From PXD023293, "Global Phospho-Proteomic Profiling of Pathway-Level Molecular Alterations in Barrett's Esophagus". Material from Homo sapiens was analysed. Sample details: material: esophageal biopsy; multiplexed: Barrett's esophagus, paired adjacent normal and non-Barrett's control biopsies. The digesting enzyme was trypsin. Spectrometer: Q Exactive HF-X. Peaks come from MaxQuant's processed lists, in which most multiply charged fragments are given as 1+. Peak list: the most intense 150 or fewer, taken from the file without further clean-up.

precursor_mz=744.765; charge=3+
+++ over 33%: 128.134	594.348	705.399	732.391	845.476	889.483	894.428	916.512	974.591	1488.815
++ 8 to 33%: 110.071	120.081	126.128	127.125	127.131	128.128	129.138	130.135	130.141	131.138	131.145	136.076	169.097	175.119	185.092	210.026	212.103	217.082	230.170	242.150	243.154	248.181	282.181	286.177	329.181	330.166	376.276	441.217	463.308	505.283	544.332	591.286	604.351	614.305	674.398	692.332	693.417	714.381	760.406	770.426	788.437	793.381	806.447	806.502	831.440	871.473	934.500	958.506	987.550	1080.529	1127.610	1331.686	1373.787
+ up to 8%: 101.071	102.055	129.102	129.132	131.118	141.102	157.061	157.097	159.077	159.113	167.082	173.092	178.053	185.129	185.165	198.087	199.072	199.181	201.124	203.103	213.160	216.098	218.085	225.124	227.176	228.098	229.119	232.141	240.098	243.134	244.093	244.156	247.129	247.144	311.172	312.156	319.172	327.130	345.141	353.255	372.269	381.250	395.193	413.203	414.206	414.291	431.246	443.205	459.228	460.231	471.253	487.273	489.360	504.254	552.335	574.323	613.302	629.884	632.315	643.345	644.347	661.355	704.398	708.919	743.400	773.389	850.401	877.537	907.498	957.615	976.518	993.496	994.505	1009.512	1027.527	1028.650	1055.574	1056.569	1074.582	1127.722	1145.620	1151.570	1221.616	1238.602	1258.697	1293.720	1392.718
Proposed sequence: (tmt)-AIC(cam)SALAASALPALVMSK(tmt) (confidence 99%)
Modified residues: a TMT 6/10/11-plex tag on the N-terminus, carbamidomethylation on C3 and a TMT 6/10/11-plex tag on K18
Theoretical neutral mass: 2231.2787 Da
Bond coverage: 16 of 17
Taxon: Homo sapiens
Peptide ends: one end was not made by the enzyme
Interpreted peaks: 376.276: y1+, 463.308: y2+, 594.348: y3+, 693.417: y4+, 806.502: y5+, 877.537: y6+, 974.591: y7+, 414.291: b2+, 574.323: b3+, 661.355: b4+, 732.391: b5+, 845.476: b6+, 916.512: b7+, 987.550: b8+, 1074.582: b9+, 1145.620: b10+, 1258.697: b11+, 643.345: b4-H2O+, 714.381: b5-H2O+, 1127.610: b10-H2O+, 704.398: a5+, 282.181: ALP internal, 381.250: PALV internal, 230.170: tag ion, 126.128: reporter, 127.125: reporter, 127.131: reporter, 128.128: reporter, 128.134: reporter, 129.132: reporter, 129.138: reporter, 130.135: reporter, 130.141: reporter, 131.138: reporter, 131.145: reporter